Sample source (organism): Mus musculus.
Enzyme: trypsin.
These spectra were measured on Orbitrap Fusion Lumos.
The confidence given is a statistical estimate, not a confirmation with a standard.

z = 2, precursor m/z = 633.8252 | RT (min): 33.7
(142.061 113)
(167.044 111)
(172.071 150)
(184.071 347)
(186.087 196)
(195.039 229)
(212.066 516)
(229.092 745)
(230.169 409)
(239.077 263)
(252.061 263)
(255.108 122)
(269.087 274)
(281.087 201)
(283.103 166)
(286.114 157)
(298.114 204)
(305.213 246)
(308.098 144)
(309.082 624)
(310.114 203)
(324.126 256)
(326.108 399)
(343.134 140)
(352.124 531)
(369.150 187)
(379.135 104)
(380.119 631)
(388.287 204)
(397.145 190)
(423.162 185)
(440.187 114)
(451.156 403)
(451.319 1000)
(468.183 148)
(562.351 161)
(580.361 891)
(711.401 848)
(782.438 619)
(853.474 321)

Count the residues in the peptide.
The peptide is 10 residues long.

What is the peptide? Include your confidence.
#1 NNGGAAAMEK(+304.21) - almost certain

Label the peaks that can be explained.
{"172.071": "NG internal", "186.087": "GGA internal", "212.066": "b2-17", "229.092": "b2", "269.087": "b3-17", "286.114": "b3", "305.213": "tag ion", "326.108": "b4-17", "343.134": "b4", "397.145": "b5-17", "451.319": "y1", "468.183": "b6-17", "562.351": "y2-18", "580.361": "y2", "711.401": "y3", "782.438": "y4", "853.474": "y5"}

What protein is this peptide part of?
Phosphoserine aminotransferase (Psat1, Q99K85), residues 260 to 269.

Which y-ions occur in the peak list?
y1, y2, y3, y4 and y5.

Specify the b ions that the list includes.
b2, b3 and b4.

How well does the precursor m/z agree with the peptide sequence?
The calculated m/z is 633.8252, so the error is 0.0 ppm.